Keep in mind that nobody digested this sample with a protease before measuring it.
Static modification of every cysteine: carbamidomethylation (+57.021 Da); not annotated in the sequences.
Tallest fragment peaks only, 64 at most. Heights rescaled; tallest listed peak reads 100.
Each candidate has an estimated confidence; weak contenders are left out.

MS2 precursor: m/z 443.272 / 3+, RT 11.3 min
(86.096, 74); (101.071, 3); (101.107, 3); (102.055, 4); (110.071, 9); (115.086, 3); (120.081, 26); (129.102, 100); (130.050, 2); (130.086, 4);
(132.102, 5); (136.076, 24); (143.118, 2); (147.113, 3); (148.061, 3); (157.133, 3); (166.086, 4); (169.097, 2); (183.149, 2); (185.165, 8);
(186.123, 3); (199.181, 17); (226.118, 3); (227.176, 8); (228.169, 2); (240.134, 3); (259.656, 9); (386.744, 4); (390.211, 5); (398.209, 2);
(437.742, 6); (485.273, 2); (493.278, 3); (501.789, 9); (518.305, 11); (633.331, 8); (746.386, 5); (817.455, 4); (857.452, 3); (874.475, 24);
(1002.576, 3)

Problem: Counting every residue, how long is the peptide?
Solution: The peptide has 13 residues.

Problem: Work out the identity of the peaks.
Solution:
ion	m/z
imm. L/I	86.096
imm. K	101.107
y1-H2O	129.102
y1-NH3	130.086
y1	147.113
internal KG	186.123
a2	199.181
b2	227.176
internal VK	228.169
y5++	259.656
y9++	437.742
y10-NH3++	493.278
y10++	501.789
y5	518.305
y6	633.331
y8	817.455
y9-NH3	857.452
y9	874.475
y10	1002.576

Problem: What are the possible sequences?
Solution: ILVKGALDARGSK (99%)

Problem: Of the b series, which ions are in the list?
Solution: b2.

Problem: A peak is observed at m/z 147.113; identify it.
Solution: What appears at m/z 147.113 is y1, namely the last residue (K), charge 1+.

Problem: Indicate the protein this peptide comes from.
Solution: Photosystem I P700 chlorophyll a apoprotein A2 (psaB, A0A109RT23, Medicago sativa), residues 533 to 545 (other genes whose proteins hold it: 5).

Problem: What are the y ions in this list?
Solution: y1, y5, y6, y8, y9 and y10.